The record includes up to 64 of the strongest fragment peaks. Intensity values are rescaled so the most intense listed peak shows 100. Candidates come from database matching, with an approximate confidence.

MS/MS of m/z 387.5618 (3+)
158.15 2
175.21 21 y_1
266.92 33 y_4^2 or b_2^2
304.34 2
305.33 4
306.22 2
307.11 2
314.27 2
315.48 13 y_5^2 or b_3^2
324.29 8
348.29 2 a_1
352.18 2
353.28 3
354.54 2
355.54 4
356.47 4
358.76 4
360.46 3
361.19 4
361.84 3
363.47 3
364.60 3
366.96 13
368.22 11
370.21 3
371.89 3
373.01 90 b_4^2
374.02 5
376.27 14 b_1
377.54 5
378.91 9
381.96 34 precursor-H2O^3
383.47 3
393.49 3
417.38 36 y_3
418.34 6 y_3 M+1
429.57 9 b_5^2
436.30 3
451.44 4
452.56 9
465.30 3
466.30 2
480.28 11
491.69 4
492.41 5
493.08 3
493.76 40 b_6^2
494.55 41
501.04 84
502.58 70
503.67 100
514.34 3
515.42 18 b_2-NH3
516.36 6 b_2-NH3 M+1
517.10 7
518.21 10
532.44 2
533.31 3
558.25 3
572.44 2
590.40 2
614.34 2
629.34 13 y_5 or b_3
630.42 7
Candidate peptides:
* [TMTpro]-ARPDLER (95%)
Monoisotopic mass: 1159.6634 Da; Precursor error: +0.1 ppm; Matched intensity: 40%; Bond coverage: 4 of 6; Species: Homo sapiens; Residues the ladder does not order: R2-D4

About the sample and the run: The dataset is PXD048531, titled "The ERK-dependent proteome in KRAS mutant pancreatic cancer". The sample comes from Homo sapiens. Sample details: material: cultured cells; health: pancreatic ductal adenocarcinoma (KRAS mutant); extract: total peptides (global proteome); multiplexed conditions: SCH772984 1 uM vs vehicle (DMSO), 1 h and 24 h; fraction: 8. Digestion: trypsin. Acquisition: CID on Orbitrap Fusion Lumos. Low-resolution MS/MS; allow 0.5 m/z on fragment masses.